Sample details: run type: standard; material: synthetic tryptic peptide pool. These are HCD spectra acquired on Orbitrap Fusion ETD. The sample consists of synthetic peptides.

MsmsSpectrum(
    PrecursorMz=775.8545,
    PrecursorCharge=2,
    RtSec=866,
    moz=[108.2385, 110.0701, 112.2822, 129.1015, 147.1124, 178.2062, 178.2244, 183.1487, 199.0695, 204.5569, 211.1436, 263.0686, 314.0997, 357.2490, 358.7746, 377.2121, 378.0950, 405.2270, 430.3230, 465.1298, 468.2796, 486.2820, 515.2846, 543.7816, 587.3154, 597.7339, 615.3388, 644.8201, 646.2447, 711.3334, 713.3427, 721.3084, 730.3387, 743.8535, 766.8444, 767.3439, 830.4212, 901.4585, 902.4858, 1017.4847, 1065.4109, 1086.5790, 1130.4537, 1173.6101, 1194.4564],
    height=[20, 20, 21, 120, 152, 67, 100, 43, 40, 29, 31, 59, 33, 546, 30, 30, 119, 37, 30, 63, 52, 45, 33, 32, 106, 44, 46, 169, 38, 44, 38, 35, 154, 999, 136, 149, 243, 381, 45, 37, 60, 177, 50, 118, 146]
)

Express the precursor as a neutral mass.
1549.694 Da = 2 × (m/z − 1.00728).

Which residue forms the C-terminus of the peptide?
The residue is lysine (K).

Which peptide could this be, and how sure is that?
M(ox)DDSGKASQEEPLK
Posterior probability: 0.99

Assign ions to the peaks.
147.1124 y1; 357.2490 y3; 615.3388 y5; 830.4212 y7; 901.4585 y8; 515.2846 y9^2; 1086.5790 y10; 1173.6101 y11; 587.3154 y11^2; 644.8201 y12^2; 263.0686 b2; 378.0950 b3; 465.1298 b4; 1065.4109 b10; 1194.4564 b11; 597.7339 b11^2; 129.1015 y1-18; 468.2796 y4-18; 199.0695 b2-64; 314.0997 b3-64; 1130.4537 b11-64; 743.8535 parent-64^2; 766.8444 parent-18^2; 767.3439 parent-17^2; 183.1487 PL-28 internal; 211.1436 PL internal

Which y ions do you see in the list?
y1, y3, y5, y7, y8, y9, y10, y11 and y12.

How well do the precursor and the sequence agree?
The deviation from the calculated m/z of 775.8538 is +0.9 ppm.